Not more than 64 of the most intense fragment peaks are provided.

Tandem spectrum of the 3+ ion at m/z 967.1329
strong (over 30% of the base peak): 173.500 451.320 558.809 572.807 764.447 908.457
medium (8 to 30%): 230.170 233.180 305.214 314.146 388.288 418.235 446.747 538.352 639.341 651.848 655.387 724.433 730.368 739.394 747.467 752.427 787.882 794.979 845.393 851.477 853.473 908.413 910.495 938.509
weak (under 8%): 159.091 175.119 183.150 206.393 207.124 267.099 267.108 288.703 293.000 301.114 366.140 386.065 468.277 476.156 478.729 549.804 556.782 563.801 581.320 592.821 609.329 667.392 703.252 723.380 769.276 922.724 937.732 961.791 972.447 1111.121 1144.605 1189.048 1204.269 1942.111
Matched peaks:
451.32  y1
538.35  y2
667.39  y3
764.45  y4
851.48  y5
938.51  y6
468.28  b1
639.34  b3
752.43  b4
853.47  b5
910.50  b6
1144.61  b8
572.81  b8²⁺
730.37  b10²⁺
787.88  b11²⁺
845.39  b12²⁺
563.80  b8-H2O²⁺
908.41  b14-H2O²⁺
972.45  b15-H2O²⁺
724.43  a4
159.09  immonium W
305.21  cleaved tag
Top hit: (tmtpro)-YGNLTGPHWEDDGSQSSPESK(tmtpro)
Confidence in the match: 0.99
Calculated monoisotopic mass: 2898.3917 Da | Precursor error: -5.1 ppm | Bond coverage: 15 of 20 | Observed mass: 2898.377 Da | Order taken from the database: G2-N3, P7-H8, W9-E10, G13-Q15

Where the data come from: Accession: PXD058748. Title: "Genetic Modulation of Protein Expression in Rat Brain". Species sampled: Rattus norvegicus. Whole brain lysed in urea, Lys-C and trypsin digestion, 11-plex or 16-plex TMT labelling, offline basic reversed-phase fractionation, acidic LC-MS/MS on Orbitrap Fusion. Sample details: material: whole brain. The digest was prepared with trypsin. The instrument was Orbitrap Fusion, and the fragmentation method was HCD.